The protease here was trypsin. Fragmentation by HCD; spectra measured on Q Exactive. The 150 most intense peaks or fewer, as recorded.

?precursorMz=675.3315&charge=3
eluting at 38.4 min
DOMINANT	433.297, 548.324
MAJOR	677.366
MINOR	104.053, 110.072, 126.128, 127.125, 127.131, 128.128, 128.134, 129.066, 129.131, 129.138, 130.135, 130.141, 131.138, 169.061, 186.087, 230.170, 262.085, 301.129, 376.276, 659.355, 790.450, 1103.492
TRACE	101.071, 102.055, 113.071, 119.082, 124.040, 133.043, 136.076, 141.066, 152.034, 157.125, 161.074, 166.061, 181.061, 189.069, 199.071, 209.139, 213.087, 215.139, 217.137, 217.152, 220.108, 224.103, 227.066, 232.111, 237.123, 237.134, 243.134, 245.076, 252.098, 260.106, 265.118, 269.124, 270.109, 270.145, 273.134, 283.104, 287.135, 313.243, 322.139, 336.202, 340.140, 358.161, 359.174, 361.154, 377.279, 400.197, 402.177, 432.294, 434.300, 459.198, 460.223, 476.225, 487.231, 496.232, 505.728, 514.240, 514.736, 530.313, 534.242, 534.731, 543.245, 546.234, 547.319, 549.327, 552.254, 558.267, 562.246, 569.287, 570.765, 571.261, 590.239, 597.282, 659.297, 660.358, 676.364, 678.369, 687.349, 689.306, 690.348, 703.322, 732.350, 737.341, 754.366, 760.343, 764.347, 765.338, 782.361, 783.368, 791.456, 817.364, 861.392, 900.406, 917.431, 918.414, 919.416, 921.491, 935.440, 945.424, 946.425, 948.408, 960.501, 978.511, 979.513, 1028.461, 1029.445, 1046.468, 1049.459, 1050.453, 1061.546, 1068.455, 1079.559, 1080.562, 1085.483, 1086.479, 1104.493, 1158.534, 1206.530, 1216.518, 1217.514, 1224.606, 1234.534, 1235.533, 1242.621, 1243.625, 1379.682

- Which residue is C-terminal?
  Lysine (K)

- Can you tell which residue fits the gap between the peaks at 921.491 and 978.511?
  The interval measures 57.020 and matches glycine (G), residue mass 57.021.

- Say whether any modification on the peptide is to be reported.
  Yes. Present: carbamidomethylation on C4 and a TMT 6/10/11-plex tag on K16.

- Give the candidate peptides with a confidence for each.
  GQTC[Carbamidomethyl]VVHYTGMLEDGK[TMT6plex], firm, 99%

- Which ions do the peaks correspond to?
  101.071 is imm(Q); 102.055 is imm(E); 104.053 is imm(M); 110.072 is imm(H); 126.128 is reporter ion; 127.125 is reporter ion; 127.131 is reporter ion; 128.128 is reporter ion; 128.134 is reporter ion; 129.131 is reporter ion; 129.138 is reporter ion; 130.135 is reporter ion; 130.141 is reporter ion; 131.138 is reporter ion; 133.043 is imm(C(cam)); 136.076 is imm(Y); 161.074 is internal GM-28; 169.061 is b2-17; 186.087 is b2; 189.069 is internal GM; 209.139 is internal VH-28; 215.139 is internal LE-28; 217.152 is y2^2; 227.066 is internal ED-18; 230.170 is tag ion; 232.111 is internal C[Carbamidomethyl]V-28; 237.123 is internal YT-28; 237.134 is internal VH; 243.134 is internal LE; 245.076 is internal ED; 260.106 is internal C[Carbamidomethyl]V; 262.085 is internal TC[Carbamidomethyl]; 265.118 is internal YT; 269.124 is b3-18; 270.109 is b3-17; 273.134 is internal HY-28; 287.135 is b3; 301.129 is internal HY; 322.139 is internal YTG; 336.202 is internal VVH; 358.161 is internal LED; 359.174 is internal C[Carbamidomethyl]VV; 361.154 is internal TC[Carbamidomethyl]V; 376.276 is y1; 377.279 is y1 M+1; 400.197 is internal VHY; 402.177 is internal HYT; 433.297 is y2; 434.300 is y2 M+1; 459.198 is internal HYTG; 460.223 is internal TC[Carbamidomethyl]VV; 496.232 is internal C[Carbamidomethyl]VVH; 514.736 is b9-18^2; 530.313 is y3-18; 543.245 is b10-18^2; 546.234 is b5; 548.324 is y3; 549.327 is y3 M+1; 552.254 is b10^2; 659.355 is y4-18; 660.358 is y4-18 M+1; 677.366 is y4; 678.369 is y4 M+1; 690.348 is y10^2; 754.366 is a7; 764.347 is b7-18; 765.338 is b7-17; 782.361 is b7; 783.368 is b7 M+1; 790.450 is y5; 791.456 is y5 M+1; 917.431 is a8; 921.491 is y6; 945.424 is b8; 946.425 is b8 M+1; 960.501 is y7-18; 978.511 is y7; 979.513 is y7 M+1; 1028.461 is b9-18; 1029.445 is b9-17; 1046.468 is b9; 1061.546 is y8-18; 1079.559 is y8; 1080.562 is y8 M+1; 1085.483 is b10-18; 1086.479 is b10-18 M+1; 1103.492 is b10; 1104.493 is b10 M+1; 1216.518 is b11-18; 1217.514 is b11-17; 1224.606 is y9-18; 1234.534 is b11; 1235.533 is b11 M+1; 1242.621 is y9; 1243.625 is y9 M+1; 1379.682 is y10